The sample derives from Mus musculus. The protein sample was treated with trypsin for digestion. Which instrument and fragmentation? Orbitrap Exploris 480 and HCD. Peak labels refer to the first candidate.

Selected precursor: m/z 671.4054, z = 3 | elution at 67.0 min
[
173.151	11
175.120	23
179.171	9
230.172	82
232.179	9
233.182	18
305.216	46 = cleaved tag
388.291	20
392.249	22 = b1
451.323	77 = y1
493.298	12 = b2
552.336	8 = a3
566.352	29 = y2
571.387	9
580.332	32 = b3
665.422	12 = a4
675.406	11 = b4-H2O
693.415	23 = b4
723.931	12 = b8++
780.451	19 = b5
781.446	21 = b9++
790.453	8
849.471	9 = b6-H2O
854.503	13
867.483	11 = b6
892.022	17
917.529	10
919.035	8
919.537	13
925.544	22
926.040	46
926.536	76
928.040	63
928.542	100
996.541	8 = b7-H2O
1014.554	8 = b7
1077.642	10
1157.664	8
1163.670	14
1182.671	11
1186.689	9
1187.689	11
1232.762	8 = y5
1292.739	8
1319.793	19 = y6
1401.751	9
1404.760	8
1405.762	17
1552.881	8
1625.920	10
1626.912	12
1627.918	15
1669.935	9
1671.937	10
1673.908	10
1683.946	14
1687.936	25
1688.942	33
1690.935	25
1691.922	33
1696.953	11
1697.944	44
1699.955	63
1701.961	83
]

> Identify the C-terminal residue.
Lysine [K].

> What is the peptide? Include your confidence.
[TMTpro]-STSISSFK[TMTpro]DK[TMTpro]
Probability: 99%

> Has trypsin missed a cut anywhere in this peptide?
1 skipped, after K8.

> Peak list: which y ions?
y1, y2, y5 and y6.

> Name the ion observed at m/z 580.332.
The m/z 580.332 peak is b3, meaning the first 3 residues (STS), charge 1+.